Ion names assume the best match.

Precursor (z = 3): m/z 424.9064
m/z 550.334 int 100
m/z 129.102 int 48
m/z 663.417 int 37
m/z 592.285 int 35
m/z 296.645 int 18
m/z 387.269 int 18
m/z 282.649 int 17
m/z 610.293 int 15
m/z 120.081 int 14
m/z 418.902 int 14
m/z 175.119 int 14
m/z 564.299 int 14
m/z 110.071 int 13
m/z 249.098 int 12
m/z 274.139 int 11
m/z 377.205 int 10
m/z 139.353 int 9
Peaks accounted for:
110.071 immonium H
175.119 y1
296.645 b5-H2O 2+
387.269 y3
418.902 parent-H2O 3+
550.334 y4
592.285 b5-H2O
610.293 b5
663.417 y5
Top candidate: EKTNHIYVLR [0.90]
Molecular formula: C57H93N17O16; Explained intensity: 66%; Cleavages seen: 4 of 9; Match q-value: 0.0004; Source protein: Elongation factor G (fusA, A0A4P9CBN8); Protein positions: 345-354; Taxon: Eubacterium maltosivorans; Order not shown by the fragments: E1-H5, V8-L9

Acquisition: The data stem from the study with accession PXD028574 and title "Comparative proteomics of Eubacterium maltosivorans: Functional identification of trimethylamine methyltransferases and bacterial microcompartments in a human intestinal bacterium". Species sampled: Eubacterium maltosivorans. Sample details: material: cells; medium: basal medium with 2.5 g/L peptone and 2.5 g/L yeast extract; time: late exponential phase. For digestion, trypsin was used. How were the spectra acquired? On Orbitrap Exploris 480, using HCD.